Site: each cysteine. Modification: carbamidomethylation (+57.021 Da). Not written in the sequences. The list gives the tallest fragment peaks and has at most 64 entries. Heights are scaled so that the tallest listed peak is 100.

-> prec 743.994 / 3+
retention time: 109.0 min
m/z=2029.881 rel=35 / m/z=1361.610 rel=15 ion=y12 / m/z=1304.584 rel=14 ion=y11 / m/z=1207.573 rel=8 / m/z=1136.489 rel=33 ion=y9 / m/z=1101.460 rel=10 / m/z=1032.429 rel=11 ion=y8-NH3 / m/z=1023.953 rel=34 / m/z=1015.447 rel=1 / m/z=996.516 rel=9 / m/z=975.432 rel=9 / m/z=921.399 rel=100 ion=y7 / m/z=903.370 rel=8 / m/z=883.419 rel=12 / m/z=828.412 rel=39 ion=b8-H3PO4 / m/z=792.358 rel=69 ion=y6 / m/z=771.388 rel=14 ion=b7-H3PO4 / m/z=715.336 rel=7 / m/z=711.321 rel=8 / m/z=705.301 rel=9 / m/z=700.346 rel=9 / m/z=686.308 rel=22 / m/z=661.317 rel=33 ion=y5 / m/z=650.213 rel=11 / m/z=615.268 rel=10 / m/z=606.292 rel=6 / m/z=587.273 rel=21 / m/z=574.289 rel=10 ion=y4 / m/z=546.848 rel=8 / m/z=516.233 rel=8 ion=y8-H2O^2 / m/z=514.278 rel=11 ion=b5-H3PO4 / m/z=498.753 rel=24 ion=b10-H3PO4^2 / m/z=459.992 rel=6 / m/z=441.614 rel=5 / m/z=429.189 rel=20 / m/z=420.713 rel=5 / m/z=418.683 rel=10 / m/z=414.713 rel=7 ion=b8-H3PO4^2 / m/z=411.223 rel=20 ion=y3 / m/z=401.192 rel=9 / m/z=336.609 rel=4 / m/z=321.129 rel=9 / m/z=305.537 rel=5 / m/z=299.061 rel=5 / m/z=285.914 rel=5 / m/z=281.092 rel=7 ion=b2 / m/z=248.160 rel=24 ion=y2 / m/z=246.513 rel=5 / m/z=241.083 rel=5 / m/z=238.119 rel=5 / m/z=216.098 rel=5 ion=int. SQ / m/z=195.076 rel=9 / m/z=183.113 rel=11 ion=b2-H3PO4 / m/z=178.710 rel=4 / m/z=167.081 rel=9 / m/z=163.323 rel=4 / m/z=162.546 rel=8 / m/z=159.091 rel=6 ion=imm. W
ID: IS[Phospho]PPHWAGPASQEMSYYTK (prob. 99%)
Mods: phosphorylation on S2
Theoretical neutral mass: 2228.9602 Da
Cleavages seen: 10 of 18
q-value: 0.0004
Source protein: Pre-mRNA 3'-end-processing factor FIP1 (fip1l1b, A0A6P6JJL8)
Observed mass: 2228.960 Da

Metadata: The specimen is from Carassius carassius. Sample conditions: material: brain; extract: phosphopeptides (TiO2 enrichment). Protease used: trypsin. Source instrument: Q Exactive.